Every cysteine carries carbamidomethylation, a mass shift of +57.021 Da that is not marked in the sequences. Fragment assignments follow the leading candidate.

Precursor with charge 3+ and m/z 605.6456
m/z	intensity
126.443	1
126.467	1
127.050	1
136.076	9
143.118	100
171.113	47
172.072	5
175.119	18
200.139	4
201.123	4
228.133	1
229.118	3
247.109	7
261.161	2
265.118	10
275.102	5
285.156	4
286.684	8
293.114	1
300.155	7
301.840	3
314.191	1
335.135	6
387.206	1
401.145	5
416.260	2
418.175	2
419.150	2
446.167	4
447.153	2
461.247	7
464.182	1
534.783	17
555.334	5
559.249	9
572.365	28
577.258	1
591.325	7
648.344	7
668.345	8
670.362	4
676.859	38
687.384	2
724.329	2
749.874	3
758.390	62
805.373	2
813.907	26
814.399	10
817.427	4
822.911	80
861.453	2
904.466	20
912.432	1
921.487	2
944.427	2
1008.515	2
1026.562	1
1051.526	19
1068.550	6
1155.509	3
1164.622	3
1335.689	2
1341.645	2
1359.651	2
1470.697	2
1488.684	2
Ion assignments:
mz,ion
175.119,y1
572.365,y4
286.684,y4++
687.384,y5
921.487,y7
461.247,y7++
1068.550,y8
534.783,y8++
591.325,y9++
648.344,y10++
676.859,y11++
758.390,y12++
822.911,y13++
171.113,b2
300.155,b3
314.191,y2-NH3
555.334,y4-NH3
670.362,y5-NH3
817.427,y6-NH3
904.466,y7-NH3
1051.526,y8-NH3
1164.622,y9-NH3
1335.689,y11-NH3
668.345,y11-NH3++
749.874,y12-NH3++
813.907,y13-H2O++
814.399,y13-NH3++
143.118,a2
172.072,GN internal
200.139,NL-CO internal
201.123,VE-CO internal
228.133,NL internal
229.118,VE internal
261.161,LF internal
265.118,EY-CO internal
275.102,EY-H2O internal
285.156,GNL internal
293.114,EY internal
335.135,YGN internal
136.076,immonium Y
Peptide call: AVEYGNLFSFDQIRR
Reliability: 99%
Modified residues: none | Chemical formula: C82H123N23O24 | Calculated monoisotopic mass: 1813.9111 Da | Precursor mass error: +2.1 ppm | Share of listed intensity explained: 90% | Backbone bonds with an ion: 10 of 14 | Species: Sordaria macrospora | Residues the ladder does not order: A1-V2, S9-F10, Q12-R14

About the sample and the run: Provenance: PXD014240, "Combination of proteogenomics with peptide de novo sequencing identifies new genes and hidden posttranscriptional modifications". Taxonomy: Sordaria macrospora. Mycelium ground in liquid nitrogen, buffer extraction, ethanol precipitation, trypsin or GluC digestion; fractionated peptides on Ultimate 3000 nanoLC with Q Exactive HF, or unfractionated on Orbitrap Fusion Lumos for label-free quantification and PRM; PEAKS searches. Experimental condition: strain: R19027 (wild type); genotype: wild type; genome: PRJNA391581; material: mycelium; time: 7 days; medium: BMM liquid medium; method: trypsin digestion, pH 8. Proteolysis was carried out with trypsin.